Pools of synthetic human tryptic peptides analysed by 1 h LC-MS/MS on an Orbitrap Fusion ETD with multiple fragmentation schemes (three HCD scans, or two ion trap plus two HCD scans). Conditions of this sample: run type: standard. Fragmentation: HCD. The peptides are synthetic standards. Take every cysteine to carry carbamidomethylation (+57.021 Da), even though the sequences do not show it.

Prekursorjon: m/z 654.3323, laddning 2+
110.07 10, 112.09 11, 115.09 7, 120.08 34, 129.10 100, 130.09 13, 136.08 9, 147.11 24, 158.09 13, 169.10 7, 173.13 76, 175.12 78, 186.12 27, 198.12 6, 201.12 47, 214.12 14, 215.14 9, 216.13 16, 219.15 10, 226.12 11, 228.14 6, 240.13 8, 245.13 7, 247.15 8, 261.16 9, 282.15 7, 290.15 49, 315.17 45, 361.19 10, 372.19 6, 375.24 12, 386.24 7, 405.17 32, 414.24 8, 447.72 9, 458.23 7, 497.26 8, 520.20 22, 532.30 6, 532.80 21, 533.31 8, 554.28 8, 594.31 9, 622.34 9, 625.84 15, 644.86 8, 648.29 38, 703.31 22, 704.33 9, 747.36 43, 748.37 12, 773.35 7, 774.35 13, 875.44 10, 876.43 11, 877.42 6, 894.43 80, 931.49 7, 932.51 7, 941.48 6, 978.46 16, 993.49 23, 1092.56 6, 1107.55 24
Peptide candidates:
1. SLNVFVKDDDR (confidence 99%)
Modifications: none | Elemental formula: C56H90N16O20 | Theoretical neutral mass: 1306.6517 Da | Mass error: -1.3 ppm | Intensity explained: 59% | Observed mass: 1306.650 Da | Order not fixed by the main ion series: S1-L2
Peak annotations:
175.12 y1
290.15 y2
405.17 y3
520.20 y4
648.29 y5
747.36 y6
894.43 y7
447.72 y7++
1107.55 y9
554.28 y9++
201.12 b2
315.17 b3
414.24 b4
158.09 y1-NH3
173.13 a2
386.24 a4
186.12 int NV-CO
214.12 int NV
219.15 int VF-CO
228.14 int LN
247.15 int VF
361.19 int NVF
375.24 int FVK
112.09 immonium R-NH3
120.08 immonium F